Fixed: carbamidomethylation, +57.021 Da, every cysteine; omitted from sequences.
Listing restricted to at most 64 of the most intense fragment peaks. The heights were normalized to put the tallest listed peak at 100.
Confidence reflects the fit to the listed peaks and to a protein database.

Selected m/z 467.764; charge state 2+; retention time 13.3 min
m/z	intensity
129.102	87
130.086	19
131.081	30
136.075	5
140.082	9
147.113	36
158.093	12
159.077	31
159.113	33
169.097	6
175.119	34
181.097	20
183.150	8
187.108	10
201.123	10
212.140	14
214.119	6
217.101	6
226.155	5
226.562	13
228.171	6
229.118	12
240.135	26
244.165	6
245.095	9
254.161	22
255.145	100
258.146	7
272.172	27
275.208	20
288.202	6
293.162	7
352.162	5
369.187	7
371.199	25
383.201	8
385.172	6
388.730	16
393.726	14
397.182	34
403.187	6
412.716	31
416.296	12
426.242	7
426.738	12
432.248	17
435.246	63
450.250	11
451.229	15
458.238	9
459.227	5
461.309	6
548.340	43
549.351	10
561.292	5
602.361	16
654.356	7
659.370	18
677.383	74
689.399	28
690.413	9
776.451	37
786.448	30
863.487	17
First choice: ASVESSVKK (high, 99%)
Modifications: none
Formula: C39H71N11O15
Theoretical neutral mass: 933.5131 Da
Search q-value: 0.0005
Protein match: Nucleoside-diphosphate-sugar epimerase (Ferpe_0384, H9UAI1)
Residues: 104-112
Protein's organism: Fervidobacterium pennivorans
Observed mass: 933.513 Da
Residues whose order the peaks leave open: S6-V7
Peak labels: 129.102 y(1)-H2O, 130.086 y(1)-NH3, 131.081 a(2), 147.113 y(1), 159.077 b(2), 240.135 b(3)-H2O, 258.146 b(3), 275.208 y(2), 388.730 y(7)++, 432.248 y(8)++, 461.309 y(4), 548.340 y(5), 659.370 y(6)-H2O, 677.383 y(6), 776.451 y(7), 863.487 y(8)

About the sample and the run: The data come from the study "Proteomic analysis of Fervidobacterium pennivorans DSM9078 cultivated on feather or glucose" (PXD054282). The sample is from Fervidobacterium pennivorans DSM 9078. Digestion was done with trypsin. Instrument: Orbitrap Exploris 480.